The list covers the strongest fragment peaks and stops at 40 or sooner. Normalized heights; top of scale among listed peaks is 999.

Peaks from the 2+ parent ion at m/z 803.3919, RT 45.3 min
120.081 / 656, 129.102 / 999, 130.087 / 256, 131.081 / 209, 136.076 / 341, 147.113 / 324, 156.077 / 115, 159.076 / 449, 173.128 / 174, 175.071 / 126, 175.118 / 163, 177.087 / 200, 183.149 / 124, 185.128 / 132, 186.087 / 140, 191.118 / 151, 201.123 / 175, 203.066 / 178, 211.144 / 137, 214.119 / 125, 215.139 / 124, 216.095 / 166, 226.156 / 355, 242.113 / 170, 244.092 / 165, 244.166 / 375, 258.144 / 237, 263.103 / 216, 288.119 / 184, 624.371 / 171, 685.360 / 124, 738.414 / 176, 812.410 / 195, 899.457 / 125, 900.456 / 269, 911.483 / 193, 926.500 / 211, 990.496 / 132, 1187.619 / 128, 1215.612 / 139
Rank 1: SAEPKVAEVNAAFDSA
Reliability: medium, 70%
Precursor neutral mass: 1604.769 Da
Ions assigned: 120.08 (imm(F)); 131.08 (a2); 159.08 (b2); 177.09 (y2); 288.12 (b3); 624.37 (internal PKVAEV); 812.41 (b8); 911.48 (b9)

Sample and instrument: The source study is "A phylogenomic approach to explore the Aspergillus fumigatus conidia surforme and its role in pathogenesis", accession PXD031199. Recorded for this sample: material: conidial surface peptides (trypsin shaving); medium: potato dextrose agar. Digestion enzyme: trypsin. The peptides were measured on Q Exactive HF.